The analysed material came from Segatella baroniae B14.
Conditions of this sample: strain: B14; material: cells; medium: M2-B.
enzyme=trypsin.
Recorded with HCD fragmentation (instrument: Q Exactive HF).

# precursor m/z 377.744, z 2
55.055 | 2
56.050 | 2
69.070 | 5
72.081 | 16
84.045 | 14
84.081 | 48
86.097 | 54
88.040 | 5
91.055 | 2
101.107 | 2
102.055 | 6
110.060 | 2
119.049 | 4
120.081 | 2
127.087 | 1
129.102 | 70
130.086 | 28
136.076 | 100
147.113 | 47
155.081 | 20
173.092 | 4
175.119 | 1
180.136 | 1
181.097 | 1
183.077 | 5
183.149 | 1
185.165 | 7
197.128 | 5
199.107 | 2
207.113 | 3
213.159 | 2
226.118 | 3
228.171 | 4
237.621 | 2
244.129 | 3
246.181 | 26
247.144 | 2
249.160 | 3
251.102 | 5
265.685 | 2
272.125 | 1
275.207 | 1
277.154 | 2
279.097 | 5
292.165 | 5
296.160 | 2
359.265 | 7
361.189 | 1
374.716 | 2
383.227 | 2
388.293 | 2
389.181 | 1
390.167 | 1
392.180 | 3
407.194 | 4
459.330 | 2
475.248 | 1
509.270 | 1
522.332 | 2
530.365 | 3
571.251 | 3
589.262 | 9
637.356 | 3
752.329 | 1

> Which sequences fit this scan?
(pyro)-QIAALKK
Assignment confidence: 99%
Close rivals: none

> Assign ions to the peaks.
mz,ion
147.113,y1
275.207,y2
388.293,y3
459.330,y4
530.365,y5
265.685,y5++
296.160,b3
129.102,y1-H2O
130.086,y1-NH3
207.113,b2-H2O
84.045,a1
197.128,a2
84.081,imm(K-NH3)
86.097,imm(L/I)
101.107,imm(K)

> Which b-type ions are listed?
b3.